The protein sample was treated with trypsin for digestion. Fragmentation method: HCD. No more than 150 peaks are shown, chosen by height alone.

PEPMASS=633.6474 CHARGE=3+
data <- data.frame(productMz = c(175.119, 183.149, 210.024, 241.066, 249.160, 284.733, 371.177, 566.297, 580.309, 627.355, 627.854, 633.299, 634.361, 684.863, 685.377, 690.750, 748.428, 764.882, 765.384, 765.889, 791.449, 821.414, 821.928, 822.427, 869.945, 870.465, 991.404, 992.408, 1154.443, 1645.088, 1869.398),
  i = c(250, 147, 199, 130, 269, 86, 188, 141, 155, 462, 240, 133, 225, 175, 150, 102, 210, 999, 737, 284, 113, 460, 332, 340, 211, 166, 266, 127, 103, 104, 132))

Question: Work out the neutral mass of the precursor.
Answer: 1897.920 Da; that is (m/z − 1.00728) times 3.

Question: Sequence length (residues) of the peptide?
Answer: Its length is 15 residues.

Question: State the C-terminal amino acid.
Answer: The residue is arginine (R).

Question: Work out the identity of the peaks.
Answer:
mz,ion
175.119,y1
748.428,y6
627.355,y10++
684.863,y11++
764.882,y12++
821.414,y13++
869.945,y14++
371.177,b3
627.854,y10++ 13C
765.384,y12++ 13C
765.889,y12++ 13C2

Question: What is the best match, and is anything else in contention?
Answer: C[Carbamidomethyl]PIC[Carbamidomethyl]DSYVRPYTLVR [99%]